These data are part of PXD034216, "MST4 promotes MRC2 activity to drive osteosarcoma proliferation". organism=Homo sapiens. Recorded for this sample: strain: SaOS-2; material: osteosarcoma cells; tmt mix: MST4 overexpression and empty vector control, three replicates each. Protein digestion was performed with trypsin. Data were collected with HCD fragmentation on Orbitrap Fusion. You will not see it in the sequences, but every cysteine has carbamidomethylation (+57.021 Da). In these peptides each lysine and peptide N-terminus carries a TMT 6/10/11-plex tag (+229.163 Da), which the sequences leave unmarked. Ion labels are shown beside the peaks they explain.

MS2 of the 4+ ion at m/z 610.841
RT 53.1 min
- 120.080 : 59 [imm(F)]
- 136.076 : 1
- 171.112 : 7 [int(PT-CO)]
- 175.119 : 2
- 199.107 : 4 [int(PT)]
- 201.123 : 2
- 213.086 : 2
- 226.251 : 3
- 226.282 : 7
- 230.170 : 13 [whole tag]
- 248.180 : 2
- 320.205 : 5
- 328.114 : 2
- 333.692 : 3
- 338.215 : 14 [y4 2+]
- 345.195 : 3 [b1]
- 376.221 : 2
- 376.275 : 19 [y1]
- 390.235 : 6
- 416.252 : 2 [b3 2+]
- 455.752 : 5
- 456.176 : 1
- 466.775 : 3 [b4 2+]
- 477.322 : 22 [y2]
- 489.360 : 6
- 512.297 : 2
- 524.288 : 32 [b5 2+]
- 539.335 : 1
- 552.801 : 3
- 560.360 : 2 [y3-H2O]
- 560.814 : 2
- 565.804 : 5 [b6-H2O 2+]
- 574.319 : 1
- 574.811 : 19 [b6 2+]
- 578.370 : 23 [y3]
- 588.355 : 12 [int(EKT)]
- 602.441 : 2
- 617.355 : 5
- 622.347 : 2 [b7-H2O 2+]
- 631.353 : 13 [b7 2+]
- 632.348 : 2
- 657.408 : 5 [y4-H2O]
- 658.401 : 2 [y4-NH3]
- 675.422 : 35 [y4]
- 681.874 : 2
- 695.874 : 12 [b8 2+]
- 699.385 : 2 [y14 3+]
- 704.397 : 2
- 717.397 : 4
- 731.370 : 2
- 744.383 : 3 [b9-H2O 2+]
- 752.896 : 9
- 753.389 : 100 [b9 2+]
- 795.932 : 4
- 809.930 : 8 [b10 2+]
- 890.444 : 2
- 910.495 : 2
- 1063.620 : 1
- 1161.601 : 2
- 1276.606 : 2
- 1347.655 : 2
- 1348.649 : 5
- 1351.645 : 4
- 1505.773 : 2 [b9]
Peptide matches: {"DEKTDTLEDLFPTTK": "very high, 99%"}
Modified residues: only the fixed ones
Elemental formula: C100[13C]12H181N20[15N]3O36
Backbone bonds with an ion: 13 of 14
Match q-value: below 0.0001
Source protein: X-ray repair cross-complementing protein 5 (XRCC5, P13010)
Residues: 467-481
Organism: Homo sapiens
Neutral mass: 2439.335 Da
Stretches of unproven order: E2-K3